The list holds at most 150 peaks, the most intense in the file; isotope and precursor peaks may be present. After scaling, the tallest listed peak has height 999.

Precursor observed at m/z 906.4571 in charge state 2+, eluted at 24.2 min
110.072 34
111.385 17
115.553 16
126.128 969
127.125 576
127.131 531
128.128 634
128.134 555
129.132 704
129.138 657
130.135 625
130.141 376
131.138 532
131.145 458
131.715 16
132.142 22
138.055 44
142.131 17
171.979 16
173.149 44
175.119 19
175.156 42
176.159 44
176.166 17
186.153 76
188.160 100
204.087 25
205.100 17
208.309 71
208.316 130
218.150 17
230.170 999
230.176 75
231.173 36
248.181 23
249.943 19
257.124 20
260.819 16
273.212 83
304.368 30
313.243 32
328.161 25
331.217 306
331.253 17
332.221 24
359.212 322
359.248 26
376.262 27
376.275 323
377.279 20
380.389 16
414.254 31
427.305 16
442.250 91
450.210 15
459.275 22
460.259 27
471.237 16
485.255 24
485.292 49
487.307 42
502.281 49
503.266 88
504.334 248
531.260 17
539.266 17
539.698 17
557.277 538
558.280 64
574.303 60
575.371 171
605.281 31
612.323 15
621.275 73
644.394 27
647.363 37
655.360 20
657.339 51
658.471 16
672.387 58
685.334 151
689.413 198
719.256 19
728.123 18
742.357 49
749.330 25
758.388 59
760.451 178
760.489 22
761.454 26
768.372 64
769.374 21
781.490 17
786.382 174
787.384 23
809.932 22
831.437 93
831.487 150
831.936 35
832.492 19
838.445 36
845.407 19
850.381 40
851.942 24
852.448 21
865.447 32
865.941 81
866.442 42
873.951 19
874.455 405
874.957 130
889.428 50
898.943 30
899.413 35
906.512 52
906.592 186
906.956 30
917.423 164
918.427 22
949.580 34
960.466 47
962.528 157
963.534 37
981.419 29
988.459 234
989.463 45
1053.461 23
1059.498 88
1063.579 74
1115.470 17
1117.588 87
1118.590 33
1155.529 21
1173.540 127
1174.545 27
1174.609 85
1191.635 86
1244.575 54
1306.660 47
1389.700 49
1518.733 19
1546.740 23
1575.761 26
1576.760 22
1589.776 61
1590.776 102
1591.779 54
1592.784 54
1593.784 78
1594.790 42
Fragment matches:
tag ion	230.170
reporter	126.128
reporter	129.132
reporter	129.138
reporter	128.128
reporter	130.135
reporter	127.125
reporter	128.134
b3-CH4SO	557.277
reporter	131.138
reporter	127.131
reporter	131.145
parent-CH4SO++	874.455
reporter	130.141
y1	376.275
b1	359.212
a1	331.217
y2	504.334
b7-CH4SO	988.459
y4	689.413
y5	760.451
b5-CH4SO	786.382
y3	575.371
b6-CH4SO	917.423
y7	962.528
b4-CH4SO	685.334
y6	831.487
parent-CH4SO++ M+1	874.957
b9-CH4SO	1173.540
b2-CH4SO	442.250
b8-CH4SO	1059.498
y9	1191.635
y9-NH3	1174.609
y8	1063.579
b3	621.275
b3-CH4SO M+1	558.280
y4-NH3	672.387
b10-CH4SO	1244.575
y11-CH4SO	1389.700
y10	1306.660
b7-CH4SO M+1	989.463
y2-NH3	487.307
b5	850.381
y7 M+1	963.534
tag ion M+1	231.173
b6	981.419
b9-CH4SO M+1	1174.545
y1-NH3	359.248
y5 M+1	761.454
b4	749.330
AANA internal	328.161
a1 M+1	332.221
b5-CH4SO M+1	787.384
reporter M+1	132.142
b6-CH4SO M+1	918.427
y1 M+1	377.279
AAN internal	257.124
y6 M+1	832.492
Rank 1: [+229.1629]-EM[+15.9949]DQTMAANAQK[+229.1629]
ID confidence: 99%
Molecular formula: C68[13C]8H128N18[15N]2O26S2 | Matched intensity: 78% | Cleavages seen: 11 of 11 | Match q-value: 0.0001 | Protein's organism: Homo sapiens

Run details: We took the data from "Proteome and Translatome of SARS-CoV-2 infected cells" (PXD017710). Source organism: Homo sapiens. Experimental condition: run type: fraction series; material: cells; fraction: 3. The proteins were cleaved with trypsin. The instrument was Q Exactive HF, and the fragmentation method was HCD.